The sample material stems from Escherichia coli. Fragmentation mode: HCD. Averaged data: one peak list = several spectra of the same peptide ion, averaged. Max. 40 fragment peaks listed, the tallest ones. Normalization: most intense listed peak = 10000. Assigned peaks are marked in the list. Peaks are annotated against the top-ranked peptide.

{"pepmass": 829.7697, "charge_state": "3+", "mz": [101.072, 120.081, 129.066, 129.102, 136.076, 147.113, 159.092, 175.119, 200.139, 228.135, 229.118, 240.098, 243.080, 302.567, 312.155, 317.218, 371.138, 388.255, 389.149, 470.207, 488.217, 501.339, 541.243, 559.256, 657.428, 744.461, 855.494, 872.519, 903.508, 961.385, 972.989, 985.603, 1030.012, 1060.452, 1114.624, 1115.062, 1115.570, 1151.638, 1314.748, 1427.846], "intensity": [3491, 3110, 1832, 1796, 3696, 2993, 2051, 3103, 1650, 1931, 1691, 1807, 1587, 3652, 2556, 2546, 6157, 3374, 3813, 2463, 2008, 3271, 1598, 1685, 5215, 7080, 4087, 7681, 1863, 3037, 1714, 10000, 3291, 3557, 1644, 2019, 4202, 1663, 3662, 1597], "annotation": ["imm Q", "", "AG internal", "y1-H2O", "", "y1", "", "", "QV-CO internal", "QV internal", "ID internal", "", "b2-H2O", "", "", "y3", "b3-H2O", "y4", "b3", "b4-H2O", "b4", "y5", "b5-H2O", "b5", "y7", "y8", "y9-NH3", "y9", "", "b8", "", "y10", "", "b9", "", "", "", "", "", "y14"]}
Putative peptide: EMQVAC[+57.0215]NQVIDTLIQSGVLAGIK - 0.99
PTMs: carbamidomethylation on C6
Theoretical neutral mass: 2486.2873 Da
Matched intensity: 68%
Bonds covered: 13 of 22
Order not shown by the fragments: E1-Q3, C6-Q8, I10-L13, G17-V18, G21-I22